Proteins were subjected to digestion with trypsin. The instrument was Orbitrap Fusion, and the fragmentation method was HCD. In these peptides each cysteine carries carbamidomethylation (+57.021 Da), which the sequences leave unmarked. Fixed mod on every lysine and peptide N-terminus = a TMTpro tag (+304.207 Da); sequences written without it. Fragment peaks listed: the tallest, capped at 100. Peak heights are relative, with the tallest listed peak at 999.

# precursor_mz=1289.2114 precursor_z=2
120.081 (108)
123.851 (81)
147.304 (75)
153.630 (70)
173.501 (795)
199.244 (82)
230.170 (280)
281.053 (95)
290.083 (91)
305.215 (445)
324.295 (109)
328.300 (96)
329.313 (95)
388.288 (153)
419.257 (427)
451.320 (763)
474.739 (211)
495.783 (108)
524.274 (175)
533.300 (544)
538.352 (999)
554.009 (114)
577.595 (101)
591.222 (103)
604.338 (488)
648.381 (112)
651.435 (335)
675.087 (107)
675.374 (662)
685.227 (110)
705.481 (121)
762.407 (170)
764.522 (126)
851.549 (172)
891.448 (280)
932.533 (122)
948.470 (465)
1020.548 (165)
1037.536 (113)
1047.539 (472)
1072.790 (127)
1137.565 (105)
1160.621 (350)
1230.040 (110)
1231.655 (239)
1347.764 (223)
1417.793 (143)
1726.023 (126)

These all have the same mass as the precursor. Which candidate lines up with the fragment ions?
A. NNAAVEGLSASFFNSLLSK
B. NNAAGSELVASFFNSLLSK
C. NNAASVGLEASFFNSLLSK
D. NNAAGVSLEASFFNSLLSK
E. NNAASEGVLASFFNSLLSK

E: NNAASEGVLASFFNSLLSK. A count of matched b and y ions gives 12 for A, 13 for B, 13 for C, 12 for D and 16 for E.

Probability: 99%
Labelled peaks:
538.352,y2
451.320,y1
675.374,b4
533.300,b2
604.338,b3
1047.539,b8
948.470,b7
305.215,intact tag
419.257,b1
1160.621,b9
651.435,y3
891.448,b6
1231.655,b10
851.549,y5
762.407,b5
1417.793,y10
764.522,y4
120.081,imm(F)